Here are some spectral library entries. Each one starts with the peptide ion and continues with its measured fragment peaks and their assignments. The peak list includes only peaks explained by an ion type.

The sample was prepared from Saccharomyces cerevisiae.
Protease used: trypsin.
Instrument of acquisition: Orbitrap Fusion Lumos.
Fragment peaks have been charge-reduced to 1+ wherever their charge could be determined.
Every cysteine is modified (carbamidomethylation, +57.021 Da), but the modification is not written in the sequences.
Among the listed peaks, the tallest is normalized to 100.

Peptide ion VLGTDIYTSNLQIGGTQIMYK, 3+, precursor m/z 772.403
185.17 (int. 18) [a2]
200.14 (int. 3) [int. NL-28]
202.08 (int. 3) [int. SN]
213.16 (int. 10) [b2]
214.16 (int. 3) [int. LQ-28]
228.13 (int. 2) [int. NL]
242.15 (int. 7) [int. LQ]
310.18 (int. 12) [y2]
315.17 (int. 3) [int. SNL]
387.19 (int. 5) [int. LGTD]
416.22 (int. 4) [int. TSNL]
441.22 (int. 16) [y3]
468.25 (int. 3) [b5-18]
486.26 (int. 6) [b5]
554.30 (int. 7) [y4]
571.35 (int. 3) [a6]
581.33 (int. 4) [b6-18]
599.34 (int. 9) [b6]
682.36 (int. 6) [y5]
744.39 (int. 3) [b7-18]
762.40 (int. 5) [b7]
783.41 (int. 4) [y6]
840.43 (int. 18) [y7]
845.44 (int. 4) [b8-18]
863.46 (int. 3) [b8]
879.44 (int. 7) [y8-18]
897.45 (int. 100) [y8]
932.47 (int. 6) [b9-18]
992.52 (int. 3) [y9-18]
993.52 (int. 3) [y9-18 M+1]
1010.53 (int. 58) [y9]
1046.51 (int. 15) [b10-18]
1064.53 (int. 17) [b10]
1120.58 (int. 7) [y10-18]
1121.57 (int. 17) [y10-17]
1138.60 (int. 13) [y10]
1159.60 (int. 4) [b11-18]
1177.61 (int. 12) [b11]
1288.65 (int. 3) [b12-17]
1305.67 (int. 4) [b12]
Match confidence: 0.99

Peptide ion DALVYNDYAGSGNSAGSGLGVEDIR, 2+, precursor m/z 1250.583
187.07 (int. 11) [b2]
288.20 (int. 78) [y2]
300.16 (int. 53) [b3]
399.23 (int. 15) [b4]
688.36 (int. 29) [y6]
858.47 (int. 17) [y8]
1002.52 (int. 32) [y10]
1073.56 (int. 18) [y11]
1160.59 (int. 21) [y12]
1331.66 (int. 45) [y14]
1418.68 (int. 20) [y15]
1475.71 (int. 100) [y16]
1546.75 (int. 55) [y17]
1709.82 (int. 25) [y18]
1824.84 (int. 19) [y19]
1938.88 (int. 24) [y20]
Match confidence: 0.99